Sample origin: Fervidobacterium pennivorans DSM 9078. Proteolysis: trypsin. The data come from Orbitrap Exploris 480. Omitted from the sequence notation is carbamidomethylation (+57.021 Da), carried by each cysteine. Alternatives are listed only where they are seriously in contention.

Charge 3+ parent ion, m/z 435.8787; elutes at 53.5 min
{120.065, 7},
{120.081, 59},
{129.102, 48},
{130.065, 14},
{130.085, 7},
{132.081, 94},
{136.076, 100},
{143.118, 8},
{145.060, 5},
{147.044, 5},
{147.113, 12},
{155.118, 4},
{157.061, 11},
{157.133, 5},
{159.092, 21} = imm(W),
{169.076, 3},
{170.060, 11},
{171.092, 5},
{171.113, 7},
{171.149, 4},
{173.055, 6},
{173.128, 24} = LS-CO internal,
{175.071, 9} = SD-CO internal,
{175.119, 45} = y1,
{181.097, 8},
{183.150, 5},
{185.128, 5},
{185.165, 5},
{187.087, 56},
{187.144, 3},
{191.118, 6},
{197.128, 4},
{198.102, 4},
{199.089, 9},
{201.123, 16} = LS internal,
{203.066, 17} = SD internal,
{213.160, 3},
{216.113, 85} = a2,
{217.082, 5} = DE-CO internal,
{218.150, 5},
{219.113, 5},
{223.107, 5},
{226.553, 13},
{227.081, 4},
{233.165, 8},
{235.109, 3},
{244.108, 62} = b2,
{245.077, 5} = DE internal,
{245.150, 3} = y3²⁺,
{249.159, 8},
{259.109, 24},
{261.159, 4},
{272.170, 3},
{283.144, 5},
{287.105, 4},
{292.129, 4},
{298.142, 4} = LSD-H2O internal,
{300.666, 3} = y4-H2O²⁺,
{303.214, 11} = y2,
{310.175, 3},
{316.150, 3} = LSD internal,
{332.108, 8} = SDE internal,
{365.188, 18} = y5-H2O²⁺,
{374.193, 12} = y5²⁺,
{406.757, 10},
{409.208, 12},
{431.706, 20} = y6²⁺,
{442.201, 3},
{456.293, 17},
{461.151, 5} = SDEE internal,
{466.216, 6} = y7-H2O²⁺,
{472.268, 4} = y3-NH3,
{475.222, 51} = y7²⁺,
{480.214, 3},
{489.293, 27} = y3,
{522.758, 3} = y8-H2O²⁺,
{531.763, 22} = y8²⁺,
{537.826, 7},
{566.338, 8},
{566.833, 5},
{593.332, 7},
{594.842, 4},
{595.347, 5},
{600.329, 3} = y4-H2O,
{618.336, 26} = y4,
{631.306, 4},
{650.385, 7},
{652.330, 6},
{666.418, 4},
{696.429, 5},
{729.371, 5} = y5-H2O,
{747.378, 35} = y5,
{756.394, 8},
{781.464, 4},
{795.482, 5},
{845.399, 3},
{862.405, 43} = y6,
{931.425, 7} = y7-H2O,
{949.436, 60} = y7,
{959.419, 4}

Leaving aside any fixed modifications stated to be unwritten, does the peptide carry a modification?
No reportable modification.

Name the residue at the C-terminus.
Residue: arginine (R).

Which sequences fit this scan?
GWLSDEEWKR
ID confidence: very strong, 99%

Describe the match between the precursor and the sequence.
m/z (calc) = 435.8789; error = -0.5 ppm.